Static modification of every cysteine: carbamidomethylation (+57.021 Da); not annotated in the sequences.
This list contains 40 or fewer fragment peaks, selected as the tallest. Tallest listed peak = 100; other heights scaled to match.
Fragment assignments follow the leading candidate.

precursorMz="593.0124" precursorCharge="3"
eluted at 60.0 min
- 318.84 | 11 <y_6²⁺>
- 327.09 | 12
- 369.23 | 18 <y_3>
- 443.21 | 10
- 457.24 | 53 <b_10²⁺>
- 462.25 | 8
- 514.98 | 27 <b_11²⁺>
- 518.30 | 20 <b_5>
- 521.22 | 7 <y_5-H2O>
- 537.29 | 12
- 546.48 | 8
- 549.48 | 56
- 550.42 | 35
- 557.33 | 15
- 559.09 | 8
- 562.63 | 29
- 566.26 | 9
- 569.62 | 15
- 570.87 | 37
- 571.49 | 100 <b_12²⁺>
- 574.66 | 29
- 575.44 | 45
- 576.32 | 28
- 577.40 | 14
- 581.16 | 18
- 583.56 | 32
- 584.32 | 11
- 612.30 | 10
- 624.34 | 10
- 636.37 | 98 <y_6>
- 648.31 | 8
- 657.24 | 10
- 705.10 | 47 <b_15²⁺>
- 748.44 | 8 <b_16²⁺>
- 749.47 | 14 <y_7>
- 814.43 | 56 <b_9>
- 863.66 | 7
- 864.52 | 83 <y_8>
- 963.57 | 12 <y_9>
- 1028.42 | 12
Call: K[Label:13C(6)]GVNLPGAAVDLPAVSEK[Label:13C(6)], 0.90
PTMs: a heavy SILAC label on K1 and a heavy SILAC label on K18
Formula: C66[13C]12H133N21O25
Calculated monoisotopic mass: 1776.0184 Da
Bond coverage: 7 of 17
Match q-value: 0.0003
Measured neutral mass: 1776.015 Da

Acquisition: Organism of origin: Mus musculus. TtT/GF cells SILAC-labelled (light Arg/Lys vs 13C6 Arg/Lys); vehicle (light) mixed with TGFβ or SB431542 (heavy) samples; proteins fractionated into about 24 fractions; LC-MS/MS on LTQ Orbitrap. The sample: strain: TtT/GF; material: cultured cells; silac mix: vehicle (light) and TGFβ (heavy); fraction: fraction 12. Proteolytic enzyme: trypsin. Note that the instrument was LTQ Orbitrap. Low-resolution MS/MS; allow 0.5 m/z on fragment masses.